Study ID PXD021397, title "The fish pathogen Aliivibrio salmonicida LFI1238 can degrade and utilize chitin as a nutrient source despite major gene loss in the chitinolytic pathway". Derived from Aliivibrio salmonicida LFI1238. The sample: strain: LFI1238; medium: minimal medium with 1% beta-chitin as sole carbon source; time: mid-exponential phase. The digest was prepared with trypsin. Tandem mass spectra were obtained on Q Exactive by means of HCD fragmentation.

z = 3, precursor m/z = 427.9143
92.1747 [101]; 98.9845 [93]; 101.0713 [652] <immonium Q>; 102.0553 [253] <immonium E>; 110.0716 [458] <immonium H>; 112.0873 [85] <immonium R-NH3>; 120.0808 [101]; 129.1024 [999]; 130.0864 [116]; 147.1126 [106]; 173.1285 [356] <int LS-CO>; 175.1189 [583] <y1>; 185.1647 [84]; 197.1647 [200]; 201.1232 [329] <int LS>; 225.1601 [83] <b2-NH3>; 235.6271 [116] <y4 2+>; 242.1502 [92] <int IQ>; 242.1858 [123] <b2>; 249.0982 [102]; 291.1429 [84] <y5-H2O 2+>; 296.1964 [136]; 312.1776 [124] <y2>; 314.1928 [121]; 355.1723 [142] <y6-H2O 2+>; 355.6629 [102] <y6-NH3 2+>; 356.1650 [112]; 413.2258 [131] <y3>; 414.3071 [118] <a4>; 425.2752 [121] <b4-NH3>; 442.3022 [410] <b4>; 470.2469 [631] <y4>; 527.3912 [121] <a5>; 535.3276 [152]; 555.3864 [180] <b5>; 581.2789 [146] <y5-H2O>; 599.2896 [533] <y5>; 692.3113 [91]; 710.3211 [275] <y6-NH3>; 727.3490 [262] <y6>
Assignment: KLSIIQEGTHR (prob. 99%)
Modified residues: none; Calculated monoisotopic mass: 1280.7201 Da; Mass error: +0.8 ppm; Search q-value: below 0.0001; Protein: Alpha-1,4 glucan phosphorylase (malP, B6EQ29); Protein positions: 411-421; Taxon: Aliivibrio salmonicida; Measured neutral mass: 1280.721 Da